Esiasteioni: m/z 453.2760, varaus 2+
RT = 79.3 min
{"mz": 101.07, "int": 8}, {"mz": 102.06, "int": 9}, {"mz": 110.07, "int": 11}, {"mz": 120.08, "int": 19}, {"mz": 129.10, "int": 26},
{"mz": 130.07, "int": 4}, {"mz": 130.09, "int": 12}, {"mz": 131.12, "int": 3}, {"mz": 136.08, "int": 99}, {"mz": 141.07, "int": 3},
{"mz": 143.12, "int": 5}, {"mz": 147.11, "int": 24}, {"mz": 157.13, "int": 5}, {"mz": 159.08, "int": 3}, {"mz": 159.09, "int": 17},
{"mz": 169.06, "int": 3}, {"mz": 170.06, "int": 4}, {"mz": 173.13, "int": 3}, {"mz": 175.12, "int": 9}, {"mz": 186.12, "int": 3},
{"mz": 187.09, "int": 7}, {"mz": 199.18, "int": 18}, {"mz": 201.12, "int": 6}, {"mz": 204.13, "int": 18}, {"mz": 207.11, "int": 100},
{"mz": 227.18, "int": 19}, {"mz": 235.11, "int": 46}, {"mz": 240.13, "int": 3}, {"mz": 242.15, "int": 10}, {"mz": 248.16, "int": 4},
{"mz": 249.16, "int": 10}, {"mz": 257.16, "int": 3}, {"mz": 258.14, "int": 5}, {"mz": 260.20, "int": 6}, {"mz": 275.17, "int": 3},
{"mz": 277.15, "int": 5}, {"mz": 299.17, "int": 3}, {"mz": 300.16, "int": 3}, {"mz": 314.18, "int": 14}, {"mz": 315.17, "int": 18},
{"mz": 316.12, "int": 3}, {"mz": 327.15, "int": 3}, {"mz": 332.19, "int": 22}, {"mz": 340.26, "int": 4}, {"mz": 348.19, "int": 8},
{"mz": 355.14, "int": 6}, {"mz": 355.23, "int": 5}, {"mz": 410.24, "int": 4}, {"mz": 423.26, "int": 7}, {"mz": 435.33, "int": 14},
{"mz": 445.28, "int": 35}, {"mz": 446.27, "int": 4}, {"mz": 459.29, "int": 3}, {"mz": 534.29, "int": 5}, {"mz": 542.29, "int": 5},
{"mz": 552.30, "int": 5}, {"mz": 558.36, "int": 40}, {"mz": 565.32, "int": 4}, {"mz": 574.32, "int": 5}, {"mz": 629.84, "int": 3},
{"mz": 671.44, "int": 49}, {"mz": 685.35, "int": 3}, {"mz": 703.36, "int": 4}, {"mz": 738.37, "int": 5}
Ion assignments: Imm-Q at 101.07, y1-H2O+ at 129.10, y1-NH3+ at 130.09, Imm-Y at 136.08, y1+ at 147.11, y2-H2O+ at 186.12, int LL-CO at 199.18, y2+ at 204.13, a2+ at 207.11, int LL at 227.18, b2+ at 235.11, int LQ at 242.15, int YL-CO at 249.16, int YL at 277.15, int LQG at 299.17, y3-H2O+ at 314.18, y3-NH3+ at 315.17, y3+ at 332.19, int LLL at 340.26, b3+ at 348.19, int LLQ at 355.23, y4+ at 445.28, y5+ at 558.36, y6+ at 671.44
Candidates:
1) AYLLLQGK | 99%
Modified residues: none
Formula: C43H72N10O11
Monoisotopic mass: 904.5382 Da
Precursor mass error: -0.8 ppm
Bonds covered: 6 of 7
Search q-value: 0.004
Protein: Cytochrome P450 7B1 (Cyp7b1, Q60991)
Location: 139-146
Taxon: Mus musculus
Observed mass: 904.537 Da
Stretches of unproven order: A1-Y2

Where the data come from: The sample under study is from Mus musculus. Recorded for this sample: genotype: wild type; material: kidney; extract: integral membrane fraction (carbonate-extracted); time: adult. Protease: trypsin.